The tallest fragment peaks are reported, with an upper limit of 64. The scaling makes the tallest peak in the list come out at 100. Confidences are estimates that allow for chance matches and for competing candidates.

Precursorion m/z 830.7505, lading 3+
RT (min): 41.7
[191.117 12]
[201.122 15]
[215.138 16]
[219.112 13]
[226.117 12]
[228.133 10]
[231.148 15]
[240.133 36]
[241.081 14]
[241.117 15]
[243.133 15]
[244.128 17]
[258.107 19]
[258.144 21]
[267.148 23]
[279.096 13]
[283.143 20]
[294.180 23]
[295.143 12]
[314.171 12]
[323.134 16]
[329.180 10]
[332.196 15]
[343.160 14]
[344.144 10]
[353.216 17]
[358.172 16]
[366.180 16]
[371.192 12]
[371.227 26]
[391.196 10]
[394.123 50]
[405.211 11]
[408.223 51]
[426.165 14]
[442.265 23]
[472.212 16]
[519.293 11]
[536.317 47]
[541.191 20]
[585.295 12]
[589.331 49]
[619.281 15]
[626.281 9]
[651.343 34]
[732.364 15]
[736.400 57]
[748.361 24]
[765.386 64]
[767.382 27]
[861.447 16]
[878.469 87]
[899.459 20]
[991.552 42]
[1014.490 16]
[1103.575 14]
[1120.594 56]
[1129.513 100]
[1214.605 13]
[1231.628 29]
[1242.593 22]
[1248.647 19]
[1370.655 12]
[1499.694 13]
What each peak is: y2 +FK 294.180, y3 +N 408.223, y4 +K 536.317, y5 +D 651.343, y6 +N 765.386, y7 +L 878.469, y8 +I 991.552, y9 +E 1120.594, y10 +Q 1248.647, b2 +KE 258.144, b3 +I 371.227, b4 +A 442.265, b5 +F 589.331, b6 +F 736.400, b7 +Y 899.459, b8 +D 1014.490, b9 +D 1129.513, b10 +L 1242.593, b11 +Q 1370.655, b12 +E 1499.694, y3-NH3 391.196, y4-NH3 519.293, y6-NH3 748.361, y7-NH3 861.447, y9-NH3 1103.575, y10-NH3 1231.628, b2-H2O 240.133, b2-NH3 241.117, b3-H2O 353.216, a10 1214.605, internal AF-CO 191.117, internal EI-CO 215.138, internal AF 219.112, internal LN 228.133, internal EI 243.133, internal DK 244.128, internal QE 258.107, internal FF-CO 267.148, internal YD 279.096, internal FF 295.143, internal EIA 314.171, internal IAF 332.196, internal LND 343.160, internal DDL 344.144, internal NDK 358.172, internal AFF 366.180, internal LQE 371.192, internal YDD 394.123, internal FYD 426.165, internal NDKN 472.212, internal FYDD 541.191
What it could be:
* KEIAFFYDDLQEILNDKNFK (prob. 99%)
Mods: none
Error: -7.3 ppm
Bonds covered: 17 of 19
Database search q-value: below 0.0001
Species: Flavobacterium johnsoniae
Measured neutral mass: 2489.230 Da

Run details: The sample under study is from Flavobacterium johnsoniae UW101. Peptides were produced with trypsin as the protease. Analysis was carried out on Orbitrap Fusion Lumos.